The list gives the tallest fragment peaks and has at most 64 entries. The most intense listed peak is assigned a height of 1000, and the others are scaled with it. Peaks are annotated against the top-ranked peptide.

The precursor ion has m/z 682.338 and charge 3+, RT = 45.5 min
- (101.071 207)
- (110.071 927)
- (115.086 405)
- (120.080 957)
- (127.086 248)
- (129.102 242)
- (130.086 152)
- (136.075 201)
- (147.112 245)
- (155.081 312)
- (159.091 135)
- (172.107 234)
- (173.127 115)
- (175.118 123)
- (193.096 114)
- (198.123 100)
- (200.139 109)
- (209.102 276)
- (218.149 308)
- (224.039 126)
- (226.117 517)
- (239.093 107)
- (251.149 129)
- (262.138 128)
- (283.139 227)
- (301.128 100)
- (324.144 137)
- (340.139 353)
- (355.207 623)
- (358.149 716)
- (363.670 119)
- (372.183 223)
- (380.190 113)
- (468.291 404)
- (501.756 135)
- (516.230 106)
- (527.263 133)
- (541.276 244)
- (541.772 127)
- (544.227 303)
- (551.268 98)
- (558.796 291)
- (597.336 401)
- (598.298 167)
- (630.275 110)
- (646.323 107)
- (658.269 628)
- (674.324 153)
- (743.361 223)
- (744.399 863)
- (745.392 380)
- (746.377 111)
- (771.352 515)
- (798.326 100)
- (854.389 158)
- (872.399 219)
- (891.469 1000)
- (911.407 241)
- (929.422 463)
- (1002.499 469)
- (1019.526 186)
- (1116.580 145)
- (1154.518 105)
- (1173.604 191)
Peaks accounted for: 147.11 [y1 +K], 218.15 [y2 +A], 355.21 [y3 +H], 468.29 [y4 +L], 597.34 [y5 +E], 744.40 [y6 +F], 891.47 [y7 +F], 1019.53 [y8 +Q], 1116.58 [y9 +P], 558.80 [y9 2+], 1173.60 [y10 +G], 358.15 [b3 +GYH], 544.23 [b4 +W], 658.27 [b5 +N], 771.35 [b6 +I], 872.40 [b7 +T], 929.42 [b8 +G], 129.10 [y1-H2O], 130.09 [y1-NH3], 200.14 [y2-H2O], 1002.50 [y8-NH3], 501.76 [y8-NH3 2+], 340.14 [b3-H2O], 854.39 [b7-H2O], 911.41 [b8-H2O], 193.10 [a2], 516.23 [a4], 630.28 [a5], 743.36 [a6], 127.09 [int GP-CO], 155.08 [int GP], 198.12 [int PQ-CO], 209.10 [int HA], 226.12 [int PQ], 251.15 [int LH], 283.14 [int GPQ], 301.13 [int YH], 324.14 [int HW], 380.19 [int ELH], 551.27 [int HWNI], 101.07 [imm Q], 110.07 [imm H], 120.08 [imm F], 136.08 [imm Y], 159.09 [imm W]
Putative peptide: GYHWNITGPQFFELHAK - almost certain
Molecular formula: C98H133N25O24 | Calculated mass: 2043.9955 Da | Intensity explained: 82% | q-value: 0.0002 | Neutral mass: 2043.992 Da | Order not fixed by the main ion series: G1-H3

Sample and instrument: Protein cleavage by trypsin. Instrument: Q Exactive HF.